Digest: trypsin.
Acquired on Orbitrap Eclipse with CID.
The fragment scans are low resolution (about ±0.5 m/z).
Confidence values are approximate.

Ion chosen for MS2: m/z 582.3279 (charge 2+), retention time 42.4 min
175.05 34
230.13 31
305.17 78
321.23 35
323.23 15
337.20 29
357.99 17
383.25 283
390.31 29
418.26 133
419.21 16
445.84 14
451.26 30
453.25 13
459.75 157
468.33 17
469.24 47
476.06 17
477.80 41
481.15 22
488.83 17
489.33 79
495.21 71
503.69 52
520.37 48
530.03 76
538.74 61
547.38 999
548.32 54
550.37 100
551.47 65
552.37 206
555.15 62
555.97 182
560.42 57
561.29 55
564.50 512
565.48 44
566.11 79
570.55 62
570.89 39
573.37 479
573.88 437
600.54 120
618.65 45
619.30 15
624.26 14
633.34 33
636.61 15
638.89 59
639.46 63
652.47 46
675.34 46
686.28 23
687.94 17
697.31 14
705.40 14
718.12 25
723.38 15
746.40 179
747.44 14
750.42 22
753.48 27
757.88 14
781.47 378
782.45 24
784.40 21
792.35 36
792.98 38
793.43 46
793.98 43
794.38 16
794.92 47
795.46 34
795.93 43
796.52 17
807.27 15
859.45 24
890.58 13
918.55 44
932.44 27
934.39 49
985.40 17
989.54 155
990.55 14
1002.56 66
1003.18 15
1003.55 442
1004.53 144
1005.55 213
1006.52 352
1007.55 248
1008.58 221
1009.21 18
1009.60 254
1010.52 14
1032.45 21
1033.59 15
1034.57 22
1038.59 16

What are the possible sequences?
* [TMTpro]-LAYEHAR (high)

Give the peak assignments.
y1 (175.05) | y3 (383.25) | y5 (675.34) | y6 (746.40) | b1 (418.26) | b2 (489.33) | b3 (652.47) | b4 (781.47) | b5 (918.55) | b5^2+ (459.75) | b6 (989.54) | a1 (390.31) | a4 (753.48) | prec-H2O^2+ (573.37) | b1 iso1 (419.21) | y6 iso1 (747.44) | b4 iso1 (782.45) | b6 iso1 (990.55)

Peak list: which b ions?
b1, b2, b3, b4, b5 and b6.

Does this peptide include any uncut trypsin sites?
No missed cleavages.

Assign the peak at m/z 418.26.
m/z 418.26 = b1; the first residue (L), charge 1+.

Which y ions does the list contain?
y1, y3, y5 and y6.